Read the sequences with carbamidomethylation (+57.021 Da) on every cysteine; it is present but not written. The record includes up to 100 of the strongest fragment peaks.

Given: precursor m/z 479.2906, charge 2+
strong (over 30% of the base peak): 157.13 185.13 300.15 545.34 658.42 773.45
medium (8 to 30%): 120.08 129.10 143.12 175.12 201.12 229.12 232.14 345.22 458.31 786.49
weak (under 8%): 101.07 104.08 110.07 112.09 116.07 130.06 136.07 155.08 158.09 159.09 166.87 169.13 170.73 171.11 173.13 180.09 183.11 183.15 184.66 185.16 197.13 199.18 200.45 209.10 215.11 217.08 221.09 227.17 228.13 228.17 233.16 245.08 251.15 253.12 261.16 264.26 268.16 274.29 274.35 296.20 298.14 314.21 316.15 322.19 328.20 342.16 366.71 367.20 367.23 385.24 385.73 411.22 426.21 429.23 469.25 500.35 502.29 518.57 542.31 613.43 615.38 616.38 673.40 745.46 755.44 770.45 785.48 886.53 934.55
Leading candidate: ALDLSLIGR
Probability correct: 0.99
Formula: C42H76N12O13
Precursor mass error: +1.2 ppm
Observed mass: 956.567 Da
Residues the ladder does not order: none
Ion assignments:
175.12,y1
232.14,y2
345.22,y3
458.31,y4
545.34,y5
658.42,y6
773.45,y7
886.53,y8
185.13,b2
300.15,b3
158.09,y1-17
215.11,y2-17
328.20,y3-17
755.44,y7-18
157.13,a2
143.12,internal-IG-28
171.11,internal-IG
173.13,internal-LS-28
183.11,internal-LS-18
199.18,internal-LI-28
201.12,internal-LS
227.17,internal-LI
229.12,internal-LD
296.20,internal-LSL-18
298.14,internal-DLS-18
314.21,internal-LSL
316.15,internal-DLS
429.23,internal-LDLS
112.09,imm(R-17)

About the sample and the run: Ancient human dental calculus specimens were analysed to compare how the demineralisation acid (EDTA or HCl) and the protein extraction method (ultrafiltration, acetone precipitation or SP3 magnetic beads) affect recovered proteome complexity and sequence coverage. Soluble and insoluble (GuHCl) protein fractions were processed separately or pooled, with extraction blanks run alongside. The sample: organism: Homo sapiens; material: ancient dental calculus; protein fraction: insoluble (GuHCl). Proteins were subjected to digestion with trypsin.